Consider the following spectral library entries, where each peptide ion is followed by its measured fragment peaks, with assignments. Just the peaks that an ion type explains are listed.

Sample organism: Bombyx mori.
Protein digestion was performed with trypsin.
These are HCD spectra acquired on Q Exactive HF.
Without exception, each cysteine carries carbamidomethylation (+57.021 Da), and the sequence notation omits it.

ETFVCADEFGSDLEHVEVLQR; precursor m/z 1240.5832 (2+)
1772.854|10 <y(15)>, 1657.823|12 <y(14)>, 1528.784|23 <y(13)>, 1382.717|65 <y(12) isotope>, 1381.716|46 <y(12)>
1325.697|17 <y(11) isotope>, 1324.695|15 <y(11)>, 1238.664|16 <y(10) isotope>, 1237.665|13 <y(10)>, 1232.076|71 <parent-NH3++>
1123.636|34 <y(9) isotope>, 1122.633|31 <y(9)>, 1009.550|21 <y(8)>, 880.504|48 <y(7)>, 743.444|29 <y(6)>
644.375|47 <y(5)>, 515.332|30 <y(4)>, 477.235|14 <b(4)>, 476.146|14 <int CADE>, 459.226|15 <b(4)-H2O>
416.263|33 <y(3)>, 378.167|37 <b(3)>, 360.157|59 <b(3)-H2O>, 347.103|23 <int CAD>, 303.179|18 <y(2)>
232.076|10 <int CA>, 231.099|21 <b(2)>, 213.088|36 <b(2)-H2O>, 175.120|48 <y(1)>, 133.043|15 <Imm-C(cam)>
120.081|100 <Imm-F>
Assignment confidence: 99%

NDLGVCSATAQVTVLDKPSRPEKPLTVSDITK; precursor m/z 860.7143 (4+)
1391.280|12 <y(26)++>, 1347.761|11 <y(25)++>, 1312.241|26 <y(24)++>, 1261.719|26 <y(23)++>, 1226.199|26 <y(22)++>
1217.691|11 <y(22)-NH3++>, 1162.170|29 <y(21)++>, 1112.636|49 <y(20)++>, 1070.922|13 <y(30)+++>, 1062.112|13 <y(19)++>
1033.229|75 <y(29)+++>, 1014.219|18 <y(28)+++>, 1012.577|23 <y(18)++>, 981.197|100 <y(27)+++>, 956.034|13 <y(17)++>
927.854|23 <y(26)+++>, 898.522|34 <y(16)++>, 875.163|12 <y(24)+++>, 834.477|18 <y(15)++>, 803.945|24 <y(30)++++ 2nd isotope>
803.694|33 <y(30)++++ isotope>, 803.445|16 <y(30)++++>, 499.253|26 <b(5)>, 471.258|12 <a(5)>, 400.184|45 <b(4)>
383.157|11 <b(4)-NH3>, 343.162|66 <b(3)>, 319.108|11 <int CSA>, 301.097|10 <int CSA-H2O>, 248.161|15 <y(2)>
248.071|10 <int CS>, 230.078|97 <b(2)>, 202.083|25 <a(2)>, 201.124|17 <int VT>, 173.129|14 <int VT-CO>
147.113|17 <y(1)>, 133.043|28 <Imm-C(cam)>, 130.087|11 <y(1)-NH3>, 129.103|56 <y(1)-H2O>
Assignment confidence: 99%